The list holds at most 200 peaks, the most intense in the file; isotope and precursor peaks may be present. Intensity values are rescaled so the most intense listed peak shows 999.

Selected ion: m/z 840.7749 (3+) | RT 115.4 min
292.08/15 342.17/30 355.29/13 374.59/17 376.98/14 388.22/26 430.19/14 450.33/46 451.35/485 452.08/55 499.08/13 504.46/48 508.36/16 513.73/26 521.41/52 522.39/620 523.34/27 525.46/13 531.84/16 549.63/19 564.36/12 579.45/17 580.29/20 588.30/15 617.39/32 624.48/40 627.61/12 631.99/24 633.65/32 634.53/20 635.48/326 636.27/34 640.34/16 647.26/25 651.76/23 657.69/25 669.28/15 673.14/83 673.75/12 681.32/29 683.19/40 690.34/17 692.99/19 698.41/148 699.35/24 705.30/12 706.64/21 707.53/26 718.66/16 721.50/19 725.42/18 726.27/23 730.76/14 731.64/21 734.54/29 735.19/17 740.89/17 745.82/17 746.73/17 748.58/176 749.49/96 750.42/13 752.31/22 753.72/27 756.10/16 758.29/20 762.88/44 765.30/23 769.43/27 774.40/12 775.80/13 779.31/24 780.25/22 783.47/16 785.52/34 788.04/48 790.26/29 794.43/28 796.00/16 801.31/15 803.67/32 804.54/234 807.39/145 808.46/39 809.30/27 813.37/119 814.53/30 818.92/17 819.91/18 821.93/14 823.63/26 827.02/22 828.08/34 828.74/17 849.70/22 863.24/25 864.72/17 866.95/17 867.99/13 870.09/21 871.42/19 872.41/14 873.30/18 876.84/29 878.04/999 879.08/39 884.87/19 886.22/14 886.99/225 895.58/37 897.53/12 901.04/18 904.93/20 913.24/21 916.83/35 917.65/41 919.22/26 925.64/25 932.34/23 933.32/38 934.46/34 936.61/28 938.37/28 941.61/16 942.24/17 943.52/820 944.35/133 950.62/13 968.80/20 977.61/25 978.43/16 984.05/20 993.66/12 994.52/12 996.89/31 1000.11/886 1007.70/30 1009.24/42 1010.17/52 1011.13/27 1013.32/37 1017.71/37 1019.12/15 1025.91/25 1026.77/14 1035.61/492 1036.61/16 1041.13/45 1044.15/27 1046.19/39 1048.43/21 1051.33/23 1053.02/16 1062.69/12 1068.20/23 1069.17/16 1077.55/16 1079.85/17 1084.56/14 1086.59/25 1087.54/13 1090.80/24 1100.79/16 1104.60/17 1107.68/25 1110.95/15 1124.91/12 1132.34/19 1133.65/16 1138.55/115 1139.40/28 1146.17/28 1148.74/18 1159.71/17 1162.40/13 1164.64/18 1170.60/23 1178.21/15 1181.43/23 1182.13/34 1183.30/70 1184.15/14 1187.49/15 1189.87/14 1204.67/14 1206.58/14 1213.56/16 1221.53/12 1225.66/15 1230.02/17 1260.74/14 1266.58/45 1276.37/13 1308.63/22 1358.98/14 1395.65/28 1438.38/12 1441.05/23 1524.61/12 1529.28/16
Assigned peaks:
y1 451.35
b2 521.41
y2 522.39
y2 isotope 523.34
y3 635.48
b9 2+ 698.41
y4 748.58
b11-H2O 2+ 804.54
b11 2+ 813.37
y5 895.58
b14 2+ 1000.11
b15 2+ 1035.61
y7-H2O 1107.68
b7 1138.55
b7 isotope 1139.40
b8 1266.58
b9 1395.65
What it could be:
1) [TMTpro]-TDDLTC[Carbamidomethyl]QQEETFLLAK[TMTpro] (0.99)
Mods: a TMTpro tag on the N-terminus, carbamidomethylation on C6 and a TMTpro tag on K16; Mass error: -1.8 ppm; Organism: Homo sapiens; Order not shown by the fragments: T1-D2, D3-Q7, E10-T11

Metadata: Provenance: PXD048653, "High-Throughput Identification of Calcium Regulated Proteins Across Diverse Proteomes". The biological source of the sample is Homo sapiens. Proteome integral solubility alteration (PISA) thermal stability assays were used to find proteins whose thermostability changes with calcium, across human cell lysate, yeast lysate and mouse mitochondria. In these runs, HEK293T lysates treated with EGTA, calcium, magnesium or calcium plus magnesium were heated over a 42-62 °C gradient, and the soluble fractions were TMTpro-multiplexed and fractionated. Conditions of this sample: strain: HEK293T; material: cell lysate, soluble fraction after heating; treatment: thermal gradient 42-62 °C (PISA); fraction: 2. Peptides were generated by digestion with trypsin. Acquisition: CID on Orbitrap Eclipse. MS2 resolution: low (0.5 m/z tolerance).